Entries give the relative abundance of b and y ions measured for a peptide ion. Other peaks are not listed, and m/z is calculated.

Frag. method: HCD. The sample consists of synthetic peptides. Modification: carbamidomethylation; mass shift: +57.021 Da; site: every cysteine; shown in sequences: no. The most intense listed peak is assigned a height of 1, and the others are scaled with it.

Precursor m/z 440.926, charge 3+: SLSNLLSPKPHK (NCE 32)
147.113|0.19 y1, 201.123|0.59 b2, 284.172|0.14 y2,
288.155|0.02 b3, 303.690|0.09 y5(2+), 347.206|0.15 y6(2+),
381.224|0.87 y3, 402.198|0.06 b4, 403.748|0.06 y7(2+),
509.319|0.14 y4, 515.282|0.09 b5, 517.311|0.12 y9(2+),
560.827|0.58 y10(2+), 606.372|0.63 y5, 693.404|1.00 y6,
806.488|0.60 y7, 919.572|0.17 y8

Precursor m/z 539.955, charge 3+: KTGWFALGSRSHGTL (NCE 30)
132.102|0.19 y1, 230.150|0.10 b2, 233.150|0.22 y2,
287.171|0.02 b3, 290.171|0.06 y3, 346.182|0.02 b6(2+),
407.712|0.06 y8(2+), 427.230|0.04 y4, 464.254|0.11 y9(2+),
473.251|0.05 b4, 499.773|0.12 y10(2+), 514.262|0.07 y5,
552.801|0.04 b10(2+), 573.307|0.29 y11(2+), 596.317|0.03 b11(2+),
620.319|0.20 b5, 664.847|0.33 b12(2+), 666.346|0.08 y12(2+),
670.363|0.06 y6, 691.356|0.31 b6, 693.357|0.37 b13(2+),
694.857|0.58 y13(2+), 743.881|0.15 b14(2+), 745.381|1.00 y14(2+),
757.395|0.11 y7, 804.440|0.04 b7, 814.417|0.68 y8,
927.501|0.25 y9, 998.538|0.20 y10, 1145.606|0.11 y11

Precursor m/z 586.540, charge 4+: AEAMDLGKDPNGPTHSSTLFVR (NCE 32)
175.119|0.25 y1, 201.087|0.89 b2, 272.124|0.35 b3,
401.216|0.06 y11(3+), 473.759|0.08 y8(2+), 541.247|0.05 b16(3+),
571.629|0.16 y16(3+), 572.809|0.06 y10(2+), 601.320|0.16 y11(2+),
609.323|0.08 y17(3+), 647.666|0.36 y18(3+), 691.346|0.25 y19(3+),
706.868|1.00 y13(2+), 715.025|0.46 y20(3+), 722.420|0.14 y6,
764.381|0.27 y14(2+), 809.452|0.31 y7, 856.939|0.44 y16(2+),
913.481|0.08 y17(2+), 946.510|0.15 y8

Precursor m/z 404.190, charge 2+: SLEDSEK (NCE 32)
147.113|1.00 y1, 201.123|0.23 b2, 330.166|0.08 b3,
363.187|0.19 y3, 478.214|0.22 y4, 607.257|0.49 y5,
720.341|0.10 y6

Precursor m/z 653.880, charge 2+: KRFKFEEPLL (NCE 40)
132.102|0.08 y1, 245.186|0.32 y2, 285.203|0.17 b2,
342.239|0.43 y3, 354.221|0.07 b5(2+), 418.742|0.15 b6(2+),
432.272|0.12 b3, 483.264|0.32 b7(2+), 531.790|0.45 b8(2+),
560.367|0.28 b4, 588.332|0.08 b9(2+), 707.435|0.20 b5,
836.478|0.62 b6, 965.520|1.00 b7

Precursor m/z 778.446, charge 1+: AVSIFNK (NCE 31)
147.113|0.16 y1, 171.113|0.22 b2, 258.145|0.63 b3,
261.156|1.00 y2, 371.229|0.28 b4, 408.224|0.83 y3,
518.297|0.10 b5, 521.308|0.09 y4, 608.340|0.13 y5

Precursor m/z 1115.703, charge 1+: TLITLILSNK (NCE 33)
215.139|0.59 b2, 261.156|0.15 y2, 328.223|0.49 b3,
348.188|0.34 y3, 429.271|0.88 b4, 461.272|0.44 y4,
542.355|1.00 b5, 574.356|0.49 y5, 655.439|0.54 b6,
687.440|0.20 y6, 788.488|0.17 y7

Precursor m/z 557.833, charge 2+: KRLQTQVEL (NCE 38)
132.102|0.37 y1, 261.145|0.07 y2, 263.677|0.05 b4(2+),
285.203|0.11 b2, 314.200|0.14 b5(2+), 360.213|0.10 y3,
378.230|0.34 b6(2+), 398.287|0.05 b3, 427.764|0.14 b7(2+),
492.285|0.08 b8(2+), 526.346|0.34 b4, 627.394|0.20 b5,
755.452|1.00 b6, 854.521|0.32 b7, 983.563|0.21 b8,
986.563|0.02 y8

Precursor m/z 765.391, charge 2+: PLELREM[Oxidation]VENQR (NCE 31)
175.119|0.42 y1, 211.144|0.23 b2, 303.178|0.09 y2,
340.187|0.23 b3, 417.220|0.53 y3, 453.271|0.07 b4,
546.263|0.12 y4, 595.801|1.00 y9(2+), 609.372|0.17 b5,
614.306|0.08 b10(2+), 645.331|0.12 y5, 660.322|0.06 y10(2+),
678.335|0.08 b11(2+), 716.864|0.12 y11(2+), 738.414|0.17 b6,
792.367|0.10 y6, 921.409|0.10 y7, 984.518|0.06 b8,
1113.561|0.19 b9, 1227.604|0.07 b10, 1355.662|0.11 b11

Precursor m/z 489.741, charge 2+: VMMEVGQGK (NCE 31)
147.113|0.02 y1, 204.134|0.05 y2, 231.116|0.28 b2,
332.193|0.03 y3, 362.157|0.02 b3, 374.687|0.04 y7(2+),
389.214|0.22 y4, 440.207|0.03 y8(2+), 488.283|0.28 y5,
491.199|0.03 b4, 617.325|0.31 y6, 748.366|1.00 y7,
879.406|0.24 y8

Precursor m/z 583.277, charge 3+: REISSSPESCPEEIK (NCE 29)
147.113|0.10 y1, 260.197|0.12 y2, 308.171|0.09 y5(2+),
379.196|0.02 b7(2+), 388.186|0.02 y6(2+), 399.235|0.05 b3,
443.717|0.05 b8(2+), 486.267|0.08 b4, 487.233|0.02 b9(2+),
544.750|0.71 y9(2+), 573.299|0.19 b5, 588.266|0.02 y10(2+),
615.335|0.57 y5, 660.331|1.00 b6, 775.365|0.14 y6,
862.398|0.54 y7, 886.427|0.22 b8, 973.458|0.13 b9,
991.440|0.17 y8, 1088.493|0.17 y9, 1133.489|0.05 b10

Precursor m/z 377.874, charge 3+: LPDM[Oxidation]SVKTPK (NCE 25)
147.113|0.01 y1, 211.144|0.01 b2, 244.166|0.06 y2,
326.171|0.01 b3, 345.213|0.03 y3, 403.726|0.03 y7(2+),
444.728|0.01 b8(2+), 461.239|0.11 y8(2+), 473.308|0.02 y4,
493.255|0.01 b9(2+), 509.766|1.00 y9(2+), 560.238|0.01 b5,
572.377|0.01 y5, 659.409|0.03 y6, 806.444|0.02 y7,
921.471|0.03 y8